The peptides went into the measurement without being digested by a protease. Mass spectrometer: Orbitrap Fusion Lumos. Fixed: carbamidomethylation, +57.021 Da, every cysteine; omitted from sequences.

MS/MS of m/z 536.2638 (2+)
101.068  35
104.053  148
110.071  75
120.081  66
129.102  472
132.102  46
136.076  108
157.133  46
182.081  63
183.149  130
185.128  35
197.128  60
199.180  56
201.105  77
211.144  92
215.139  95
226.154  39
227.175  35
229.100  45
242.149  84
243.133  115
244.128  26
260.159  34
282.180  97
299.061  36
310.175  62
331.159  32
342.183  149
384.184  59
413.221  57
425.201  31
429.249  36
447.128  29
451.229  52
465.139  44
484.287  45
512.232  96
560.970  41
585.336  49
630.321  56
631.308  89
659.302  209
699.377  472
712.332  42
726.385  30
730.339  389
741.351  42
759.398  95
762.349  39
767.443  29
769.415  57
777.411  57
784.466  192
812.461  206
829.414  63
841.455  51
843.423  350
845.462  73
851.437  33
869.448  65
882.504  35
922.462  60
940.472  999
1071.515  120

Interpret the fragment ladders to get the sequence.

The uncharged mass of the precursor at m/z 536.2638 (2+) is 1070.513 Da.

y series, C-terminal residue first, counted from water plus a proton (19.018):
y1 182.081: +163.063 = Y
y2 310.175: +128.094 = K
y3 425.201: +115.026 = D
y4 512.232: +87.031 = S
y5 659.302: +147.070 = F
y6 730.339: +71.037 = A
y7 843.423: +113.084 = L/I
y8 940.472: +97.049 = P
Remaining mass between the last y ion and MH+: 131.05 = M

b series (read from the N-terminus; start 1.007, a proton):
b2 229.100: +228.093 = perhaps D + L/I, or E + V, or M + P, or N + N (order unknown)
b3 342.183: +113.083 = L/I
b4 413.221: +71.038 = A
b ion 762.349: +349.128 = perhaps W + Y (order unknown)
Subtracting water and the last b ion from MH+: 291.16 = perhaps K + Y (order unknown)

The spectrum is assigned to MPLAFSDKY, calculated mass 1070.511 Da. The ladders do not distinguish L from I.

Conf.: 99%
Annotation:
- y1, 182.08
- y2, 310.18
- y3, 425.20
- y4, 512.23
- y5, 659.30
- y6, 730.34
- y7, 843.42
- y8, 940.47
- b2, 229.10
- b3, 342.18
- b4, 413.22
- b7, 762.35
- y6-H2O, 712.33
- y8-H2O, 922.46
- a2, 201.11
- parent, 1071.52
- int(LA-CO), 157.13
- int(PL-CO), 183.15
- int(LA), 185.13
- int(PL), 211.14
- int(DK), 244.13
- int(PLA), 282.18
- int(SDK), 331.16
- int(PLAF), 429.25
- int(PLAFSD), 631.31
- immonium M, 104.05
- immonium F, 120.08
- immonium Y, 136.08